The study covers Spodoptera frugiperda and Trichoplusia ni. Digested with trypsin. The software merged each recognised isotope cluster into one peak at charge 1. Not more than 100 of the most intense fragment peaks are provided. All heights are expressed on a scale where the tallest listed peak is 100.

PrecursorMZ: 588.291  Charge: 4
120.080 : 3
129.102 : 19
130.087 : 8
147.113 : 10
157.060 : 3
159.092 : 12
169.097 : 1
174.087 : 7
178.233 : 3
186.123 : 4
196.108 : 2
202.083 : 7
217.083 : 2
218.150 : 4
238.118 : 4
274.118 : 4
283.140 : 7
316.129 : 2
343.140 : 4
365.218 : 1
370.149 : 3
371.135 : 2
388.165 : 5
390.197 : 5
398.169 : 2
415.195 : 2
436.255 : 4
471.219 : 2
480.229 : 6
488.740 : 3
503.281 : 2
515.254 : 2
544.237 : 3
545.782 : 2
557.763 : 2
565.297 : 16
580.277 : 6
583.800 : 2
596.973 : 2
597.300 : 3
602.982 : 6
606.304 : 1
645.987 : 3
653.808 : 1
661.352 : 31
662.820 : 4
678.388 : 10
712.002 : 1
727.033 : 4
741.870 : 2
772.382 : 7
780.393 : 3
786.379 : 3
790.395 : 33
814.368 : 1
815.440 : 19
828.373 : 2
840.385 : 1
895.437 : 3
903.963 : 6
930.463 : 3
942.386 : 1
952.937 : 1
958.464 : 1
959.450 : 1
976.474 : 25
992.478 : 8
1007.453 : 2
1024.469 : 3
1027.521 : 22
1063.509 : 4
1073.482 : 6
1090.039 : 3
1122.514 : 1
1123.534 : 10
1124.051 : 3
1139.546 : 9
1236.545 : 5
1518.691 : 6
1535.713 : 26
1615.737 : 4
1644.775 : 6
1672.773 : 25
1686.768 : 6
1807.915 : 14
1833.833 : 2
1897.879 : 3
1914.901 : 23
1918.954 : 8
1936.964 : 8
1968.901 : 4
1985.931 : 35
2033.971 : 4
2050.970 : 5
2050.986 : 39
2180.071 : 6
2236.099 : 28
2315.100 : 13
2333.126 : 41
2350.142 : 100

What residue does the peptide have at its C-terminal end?
K = lysine.

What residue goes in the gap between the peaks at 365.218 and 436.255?
The gap is 71.037, which matches alanine (A), residue mass 71.037.

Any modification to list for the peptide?
No, there is none to report.

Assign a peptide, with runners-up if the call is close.
NGKDEPARPSSPSPDHIEAFAK
Conf.: 99%
Other candidates: none

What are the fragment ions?
147.113	y1
218.150	y2
365.218	y3
436.255	y4
565.297	y5
678.388	y6
815.440	y7
930.463	y8
1027.521	y9
606.304	y11²⁺
741.870	y14²⁺
903.963	y17²⁺
602.982	y17³⁺
645.987	y18³⁺
2050.986	y19
1090.039	y20²⁺
727.033	y20³⁺
2236.099	y21
415.195	b4
544.237	b5
1139.546	b11
1535.713	b15
1672.773	b16
1914.901	b18
1985.931	b19
129.102	y1-H2O
130.087	y1-NH3
661.352	y6-NH3
597.300	y11-H2O²⁺
895.437	y17-NH3²⁺
1918.954	y18-NH3
2033.971	y19-NH3
283.140	b3-NH3
398.169	b4-NH3
1122.514	b11-NH3
653.808	b13-NH3²⁺
1518.691	b15-NH3
828.373	b16-NH3²⁺
1897.879	b18-NH3
1968.901	b19-NH3
1644.775	a16
2350.142	parent
169.097	int(PA)
186.123	int(GK)
120.080	F immonium

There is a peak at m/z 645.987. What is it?
m/z 645.987 is due to y18³⁺, that is, the last 18 residues (EPARPSSPSPDHIEAFAK), charge 3+.

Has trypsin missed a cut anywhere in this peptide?
1, located after K3.